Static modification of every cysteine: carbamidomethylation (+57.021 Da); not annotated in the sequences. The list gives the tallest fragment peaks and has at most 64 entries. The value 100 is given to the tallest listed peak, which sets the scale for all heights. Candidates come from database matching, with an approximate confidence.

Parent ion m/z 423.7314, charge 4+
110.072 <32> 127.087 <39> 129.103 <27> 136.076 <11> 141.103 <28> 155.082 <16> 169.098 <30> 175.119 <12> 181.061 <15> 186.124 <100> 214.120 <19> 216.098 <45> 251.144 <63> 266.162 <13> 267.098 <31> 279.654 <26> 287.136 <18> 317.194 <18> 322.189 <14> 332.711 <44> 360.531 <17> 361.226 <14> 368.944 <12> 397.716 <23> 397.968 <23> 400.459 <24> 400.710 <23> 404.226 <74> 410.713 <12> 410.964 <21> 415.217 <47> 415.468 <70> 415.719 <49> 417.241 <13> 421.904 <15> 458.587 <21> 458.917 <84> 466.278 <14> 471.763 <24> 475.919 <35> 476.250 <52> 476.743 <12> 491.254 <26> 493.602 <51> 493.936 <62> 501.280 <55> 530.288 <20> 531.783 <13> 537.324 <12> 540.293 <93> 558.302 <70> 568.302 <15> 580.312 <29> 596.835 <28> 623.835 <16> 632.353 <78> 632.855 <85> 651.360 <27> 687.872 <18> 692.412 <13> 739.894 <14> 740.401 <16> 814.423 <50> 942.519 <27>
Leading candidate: NVSQAIHKYNAYRK (0.99)
PTMs: none; Theoretical neutral mass: 1690.8903 Da; Error: +3.6 ppm; Stretches of unproven order: N1-V2, S3-Q4, N10-A11, Y12-K14
Peak labels:
466.278 y3 +YRK
651.360 y5 +NA
814.423 y6 +Y
942.519 y7 +K
471.763 y7^2
540.293 y8^2 +H
360.531 y8^3
596.835 y9^2 +I
632.353 y10^2 +A
421.904 y10^3
739.894 y12^2 +SQ
493.602 y12^3
214.120 b2 +NV
129.103 y1-H2O
531.783 y8-NH3^2
623.835 y10-NH3^2
687.872 y11-NH3^2
186.124 a2
287.136 int(SQA)
322.189 int(AIH)
110.072 immonium H
136.076 immonium Y
493.936 y12^3+i
632.855 y10^2+i
740.401 y12^2+i

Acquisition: Sample organism: Homo sapiens. Proteolytic enzyme: trypsin. Tandem mass spectra were obtained by HCD.